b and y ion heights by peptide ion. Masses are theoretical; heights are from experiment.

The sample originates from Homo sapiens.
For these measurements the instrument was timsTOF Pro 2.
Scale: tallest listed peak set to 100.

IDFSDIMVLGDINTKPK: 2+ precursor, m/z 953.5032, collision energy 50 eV
229.118 36 b2
244.166 35 y2
372.261 25 y3
376.187 39 b3
463.219 19 b4
473.308 27 y4
578.246 100 b5
587.351 15 y5
691.330 67 b6
700.435 29 y6
815.462 29 y7
822.370 3 b7
872.484 62 y8
921.439 46 b8
985.568 44 y9
1034.523 18 b9
1084.636 30 y10
1215.677 40 y11
1328.761 18 y12
1433.698 17 b13
1443.788 17 y13
1530.820 16 y14
1534.746 3 b14

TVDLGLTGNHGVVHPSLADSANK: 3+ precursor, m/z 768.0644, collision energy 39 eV
201.123 61 b2
261.156 43 y2
316.150 78 b3
403.206 22 y8^2+
419.225 37 y4
429.234 44 b4
451.733 60 y9^2+
486.256 20 b5
504.759 24 b10^2+
520.262 30 y10^2+
534.252 19 y5
599.340 29 b6
605.289 14 y6
647.841 26 y13^2+
700.388 19 b7
700.868 9 b14^2+
716.371 39 y14^2+
718.373 25 y7
749.394 47 b15^2+
801.903 51 y16^2+
805.405 32 y8
852.427 25 y17^2+
902.458 74 y9
908.969 64 y18^2+
937.479 100 y19^2+
994.021 26 y20^2+
1008.511 19 b10
1039.517 20 y10
1051.535 26 y21^2+
1065.532 17 b11
1078.540 46 b22^2+
1101.069 22 y22^2+
1138.585 32 y11
1164.601 15 b12
1237.654 19 y12
1263.669 17 b13
1294.675 13 y13
1431.734 3 y14

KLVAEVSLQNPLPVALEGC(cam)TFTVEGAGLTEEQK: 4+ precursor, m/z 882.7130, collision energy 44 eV
341.255 33 b3
404.214 17 y3
420.763 45 b8^2+
484.792 37 b9^2+
533.257 47 y4
541.334 25 b5
541.814 96 b10^2+
580.793 51 y11^2+
590.340 71 b11^2+
631.317 35 y12^2+
634.304 39 y5
640.403 49 b6
646.882 30 b12^2+
695.409 43 b13^2+
704.851 54 y13^2+
727.435 19 b7
744.943 21 b14^2+
747.388 28 y6
755.375 13 y14^2+
780.461 34 b15^2+
804.410 45 y7
840.519 9 b8
875.447 38 y8
928.423 31 y17^2+
932.468 53 y9
968.578 35 b9
1020.483 25 y19^2+
1061.511 46 y10
1082.620 51 b10
1118.544 100 y21^2+
1160.579 34 y11
1179.673 44 b11
1223.612 42 y23^2+
1261.627 20 y12
1292.757 28 b12
1408.695 25 y13
1447.770 4 b28^2+
1509.743 11 y14
1562.815 26 b30^2+

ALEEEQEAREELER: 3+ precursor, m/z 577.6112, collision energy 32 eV
314.171 19 b3
416.220 2 y6^2+
451.738 21 y7^2+
516.259 3 y8^2+
580.289 46 y9^2+
644.810 17 y10^2+
675.331 11 y5
700.315 11 b6
709.331 29 y11^2+
773.853 100 y12^2+
829.357 10 b7
830.395 15 y13^2+

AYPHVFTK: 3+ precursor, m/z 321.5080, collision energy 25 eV
235.108 86 b2
235.113 99 b4^2+
316.182 100 y5^2+
395.229 42 y3
494.297 46 y4
631.356 50 y5
728.409 75 y6

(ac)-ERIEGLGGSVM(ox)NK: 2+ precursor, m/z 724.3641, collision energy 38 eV
328.162 34 b2
570.288 46 b4
627.310 98 b5
708.334 34 y7
740.394 100 b6
821.419 42 y8
941.469 28 b9
1040.537 47 b10

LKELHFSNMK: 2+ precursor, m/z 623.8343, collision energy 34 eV
371.229 77 b3
392.196 100 y3
479.228 96 y4
484.313 57 b4
621.372 50 b5
626.297 90 y5
763.356 72 y6
768.440 52 b6
855.472 35 b7
876.440 21 y7
969.515 61 b8
1005.482 91 y8
1100.556 64 b9
1133.577 80 y9

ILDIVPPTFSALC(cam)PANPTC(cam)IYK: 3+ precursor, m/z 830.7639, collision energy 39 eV
227.175 99 b2
342.202 52 b3
532.266 57 y9^2+
554.355 40 b5
583.291 43 y4
612.281 76 y10^2+
684.339 62 y5
704.342 100 y12^2+
821.392 28 y14^2+
895.434 64 y7
966.471 43 y8
968.968 65 y17^2+
1063.524 34 y9
1223.555 41 y10

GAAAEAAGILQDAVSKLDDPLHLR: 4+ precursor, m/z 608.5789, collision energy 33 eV
400.183 33 b5
471.220 61 b6
553.819 88 y9^2+
599.278 64 b8
635.399 54 y5
646.870 92 y11^2+
682.388 100 y12^2+
712.362 22 b9
750.426 81 y6
803.931 69 y14^2+
860.473 59 y15^2+
865.453 31 y7
945.526 44 y17^2+
978.537 9 y8
981.044 44 y18^2+
1072.553 57 b22^2+
1139.569 8 b13

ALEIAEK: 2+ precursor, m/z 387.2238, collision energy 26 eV
314.171 56 b3
347.193 40 y3
427.255 30 b4
589.319 100 y5
702.403 49 y6

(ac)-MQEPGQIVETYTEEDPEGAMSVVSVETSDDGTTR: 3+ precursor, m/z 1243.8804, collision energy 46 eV
302.117 28 b2
431.159 100 b3
434.236 36 y4
528.212 40 b4
549.263 46 y5
664.290 50 y6
713.292 41 b6
751.322 30 y7
826.376 51 b7
852.369 38 y8
856.394 57 y17^2+
925.445 45 b8
969.441 56 y19^2+
981.412 56 y9
1054.487 18 b9
1080.480 29 y10
1155.535 14 b10
1155.998 73 y22^2+
1167.512 44 y11
1266.581 21 y12
1318.598 5 b11
1365.649 38 y13
1403.098 53 y26^2+
1452.632 41 y27^2+
1452.681 24 y14
1650.241 30 y31^2+
1677.731 5 b14